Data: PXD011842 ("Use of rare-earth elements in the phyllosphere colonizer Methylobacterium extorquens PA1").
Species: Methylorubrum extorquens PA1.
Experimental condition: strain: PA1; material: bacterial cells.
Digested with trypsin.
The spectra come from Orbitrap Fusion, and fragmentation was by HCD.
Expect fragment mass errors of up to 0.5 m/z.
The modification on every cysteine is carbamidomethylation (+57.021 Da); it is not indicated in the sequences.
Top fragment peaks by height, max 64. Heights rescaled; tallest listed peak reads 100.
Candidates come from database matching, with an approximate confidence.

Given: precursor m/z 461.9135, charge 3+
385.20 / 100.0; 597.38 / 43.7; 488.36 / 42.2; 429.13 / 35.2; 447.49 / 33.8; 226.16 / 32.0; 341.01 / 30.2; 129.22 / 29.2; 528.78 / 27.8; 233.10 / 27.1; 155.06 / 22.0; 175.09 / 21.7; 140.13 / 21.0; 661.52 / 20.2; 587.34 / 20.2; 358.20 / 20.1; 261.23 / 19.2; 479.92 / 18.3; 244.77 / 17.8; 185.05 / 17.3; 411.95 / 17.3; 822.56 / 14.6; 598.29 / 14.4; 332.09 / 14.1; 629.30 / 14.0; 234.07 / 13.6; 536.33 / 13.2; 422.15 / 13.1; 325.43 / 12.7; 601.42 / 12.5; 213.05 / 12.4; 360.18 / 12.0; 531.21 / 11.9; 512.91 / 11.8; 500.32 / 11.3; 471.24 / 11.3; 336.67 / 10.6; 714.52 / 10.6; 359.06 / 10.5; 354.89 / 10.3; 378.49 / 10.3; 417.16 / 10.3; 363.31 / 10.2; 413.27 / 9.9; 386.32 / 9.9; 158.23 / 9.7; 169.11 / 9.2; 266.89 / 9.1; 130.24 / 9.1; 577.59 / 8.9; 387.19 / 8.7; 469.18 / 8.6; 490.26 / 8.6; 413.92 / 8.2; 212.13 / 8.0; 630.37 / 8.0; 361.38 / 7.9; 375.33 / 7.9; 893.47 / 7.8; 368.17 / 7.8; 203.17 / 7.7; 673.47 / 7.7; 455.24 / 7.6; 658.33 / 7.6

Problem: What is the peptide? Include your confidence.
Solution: ETPYAPKPDPIR
Est. probability: 0.99

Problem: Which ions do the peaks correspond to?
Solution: 385.20 y(3), 597.38 y(5), 447.49 y(8)^2+, 528.78 y(9)^2+, 175.09 y(1), 411.95 y(7)^2+, 822.56 y(7), 598.29 y(5) isotope, 213.05 b(2)-H2O, 500.32 y(4), 363.31 y(6)^2+, 386.32 y(3) isotope, 577.59 y(10)^2+, 893.47 y(8), 368.17 y(3)-NH3, 203.17 a(2)

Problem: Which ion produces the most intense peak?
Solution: Ion y(3) is the peak at m/z 385.20: the last 3 residues (PIR), charge 1+.